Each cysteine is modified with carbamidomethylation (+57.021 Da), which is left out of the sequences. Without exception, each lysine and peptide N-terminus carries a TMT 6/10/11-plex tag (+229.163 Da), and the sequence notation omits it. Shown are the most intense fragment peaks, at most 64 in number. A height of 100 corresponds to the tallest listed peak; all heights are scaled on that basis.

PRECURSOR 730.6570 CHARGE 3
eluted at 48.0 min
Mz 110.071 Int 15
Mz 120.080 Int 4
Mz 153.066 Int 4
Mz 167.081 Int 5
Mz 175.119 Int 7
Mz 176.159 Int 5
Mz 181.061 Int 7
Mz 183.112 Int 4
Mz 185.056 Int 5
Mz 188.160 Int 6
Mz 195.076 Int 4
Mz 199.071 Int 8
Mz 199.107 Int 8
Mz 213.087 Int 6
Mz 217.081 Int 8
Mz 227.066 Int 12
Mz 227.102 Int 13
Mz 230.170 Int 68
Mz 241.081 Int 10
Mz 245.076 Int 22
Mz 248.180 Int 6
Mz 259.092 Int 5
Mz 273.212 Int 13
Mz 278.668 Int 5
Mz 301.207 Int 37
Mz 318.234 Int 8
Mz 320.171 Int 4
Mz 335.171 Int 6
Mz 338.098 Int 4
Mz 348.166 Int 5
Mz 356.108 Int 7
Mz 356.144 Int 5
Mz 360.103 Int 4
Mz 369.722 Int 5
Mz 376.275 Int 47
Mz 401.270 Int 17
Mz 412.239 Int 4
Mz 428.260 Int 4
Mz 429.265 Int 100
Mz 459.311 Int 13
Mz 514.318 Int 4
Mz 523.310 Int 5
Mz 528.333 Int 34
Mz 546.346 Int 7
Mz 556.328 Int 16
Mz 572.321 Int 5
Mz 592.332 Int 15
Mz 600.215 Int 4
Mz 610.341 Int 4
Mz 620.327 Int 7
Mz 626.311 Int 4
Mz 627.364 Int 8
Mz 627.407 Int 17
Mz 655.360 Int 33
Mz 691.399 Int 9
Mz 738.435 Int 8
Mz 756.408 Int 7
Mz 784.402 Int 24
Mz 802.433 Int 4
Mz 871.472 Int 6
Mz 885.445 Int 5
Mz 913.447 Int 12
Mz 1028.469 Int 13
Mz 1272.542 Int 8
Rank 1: AQPEEEDEDEVS(ph)M(ox)K
Assignment confidence: 0.99
Modifications: phosphorylation on S12 and oxidation on M13 | Precursor error: +0.1 ppm | Matched intensity: 68% | Backbone bonds with an ion: 9 of 13 | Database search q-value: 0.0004 | Protein match: FK506-binding protein 15 (FKBP15, Q5T1M5) | Protein positions: 1184-1197 | Species: Homo sapiens | Observed mass: 2188.949 Da | Residues whose order the peaks leave open: P3-E4, E8-D9, E10-S12
Peaks accounted for: [(199.107, "int(PE-CO)"), (217.081, "int(ED-CO)"), (227.066, "int(ED-H2O)"), (227.102, "int(PE)"), (230.170, "intact tag"), (241.081, "int(EE-H2O)"), (245.076, "int(ED)"), (259.092, "int(EE)"), (273.212, "a1+"), (301.207, "b1+"), (356.144, "int(PEE)"), (360.103, "int(DED)"), (376.275, "y1+"), (401.270, "a2+"), (412.239, "b2-NH3+"), (429.265, "b2+"), (459.311, "y2-CH4SO+"), (523.310, "y2+"), (592.332, "y3-H3PO4+"), (600.215, "int(PEEED)"), (626.311, "y3-CH4SO+"), (627.364, "a4+"), (655.360, "b4+"), (691.399, "y4-H3PO4+"), (756.408, "a5+"), (784.402, "b5+"), (885.445, "a6+"), (913.447, "b6+"), (1028.469, "b7+"), (1272.542, "b9+")]

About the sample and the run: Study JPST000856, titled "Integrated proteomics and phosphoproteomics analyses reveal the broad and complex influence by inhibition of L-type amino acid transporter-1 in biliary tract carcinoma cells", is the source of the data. The sample material stems from Homo sapiens. Experimental condition: strain: KKU-100; material: biliary tract cancer cells; extract: IMAC phosphopeptide enrichment. The proteins underwent trypsin digestion. Recorded on Q Exactive.